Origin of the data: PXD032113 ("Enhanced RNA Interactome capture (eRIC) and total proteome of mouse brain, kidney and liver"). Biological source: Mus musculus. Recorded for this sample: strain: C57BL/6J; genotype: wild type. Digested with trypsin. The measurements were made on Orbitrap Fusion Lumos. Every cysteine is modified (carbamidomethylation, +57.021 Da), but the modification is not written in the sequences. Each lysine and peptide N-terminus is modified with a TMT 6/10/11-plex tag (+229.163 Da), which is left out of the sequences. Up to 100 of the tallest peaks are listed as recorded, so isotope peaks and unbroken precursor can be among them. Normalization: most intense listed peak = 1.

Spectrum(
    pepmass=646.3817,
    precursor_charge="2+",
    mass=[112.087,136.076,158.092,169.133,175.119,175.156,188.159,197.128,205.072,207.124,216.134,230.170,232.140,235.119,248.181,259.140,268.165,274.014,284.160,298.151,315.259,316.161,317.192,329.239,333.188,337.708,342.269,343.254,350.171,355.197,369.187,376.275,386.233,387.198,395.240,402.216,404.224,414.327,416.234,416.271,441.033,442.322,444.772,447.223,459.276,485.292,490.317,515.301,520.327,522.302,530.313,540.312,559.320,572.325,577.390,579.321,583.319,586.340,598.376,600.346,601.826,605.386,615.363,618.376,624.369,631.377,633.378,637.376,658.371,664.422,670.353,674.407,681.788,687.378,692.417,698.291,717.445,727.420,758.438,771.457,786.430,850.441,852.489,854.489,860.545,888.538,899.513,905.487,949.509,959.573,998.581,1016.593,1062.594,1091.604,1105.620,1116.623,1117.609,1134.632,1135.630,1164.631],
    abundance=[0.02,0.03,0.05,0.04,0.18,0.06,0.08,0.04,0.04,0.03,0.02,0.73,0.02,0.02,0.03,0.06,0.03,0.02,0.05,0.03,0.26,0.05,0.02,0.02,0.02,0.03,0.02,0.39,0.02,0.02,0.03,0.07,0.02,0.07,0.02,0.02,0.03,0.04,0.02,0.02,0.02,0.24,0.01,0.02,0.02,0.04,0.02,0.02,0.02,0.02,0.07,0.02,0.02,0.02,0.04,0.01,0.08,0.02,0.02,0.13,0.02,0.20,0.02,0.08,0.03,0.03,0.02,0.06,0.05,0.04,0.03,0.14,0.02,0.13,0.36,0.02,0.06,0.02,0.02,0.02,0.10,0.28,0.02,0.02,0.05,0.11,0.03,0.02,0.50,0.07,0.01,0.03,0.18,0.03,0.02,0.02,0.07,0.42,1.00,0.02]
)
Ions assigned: 175.119 y1+ +R, 333.188 y3+ +GT, 404.224 y4+ +A, 600.346 y6+ +PV, 687.378 y7+ +S, 850.441 y8+ +Y, 949.509 y9+ +V, 343.254 b1+ +I, 442.322 b2+ +V, 605.386 b3+ +Y, 692.417 b4+ +S, 888.538 b6+ +PV, 959.573 b7+ +A, 1016.593 b8+ +G, 158.092 y1-NH3+, 259.140 y2-NH3+, 316.161 y3-NH3+, 387.198 y4-NH3+, 583.319 y6-NH3+, 670.353 y7-NH3+, 674.407 b4-H2O+, 771.457 b5-H2O+, 998.581 b8-H2O+, 315.259 a1+, 414.327 a2+, 577.390 a3+, 664.422 a4+, 860.545 a6+, 637.376 parent-H2O++, 169.133 PV-CO internal, 197.128 PV internal, 268.165 PVA internal, 284.160 SPV internal, 350.171 VYS internal, 355.197 SPVA internal, 447.223 VYSP internal, 112.087 immonium R-NH3, 136.076 immonium Y, 230.170 cleaved tag
Candidate: IVYSPVAGTR, 99%
Mods: only the fixed ones
Monoisotopic mass: 1290.7499 Da
Precursor error: -0.8 ppm
Matched intensity: 58%
Bonds covered: 8 of 9
From protein: Collagen alpha-1(XII) chain (Col12a1, Q60847)
Taxon: Mus musculus
Neutral mass: 1290.749 Da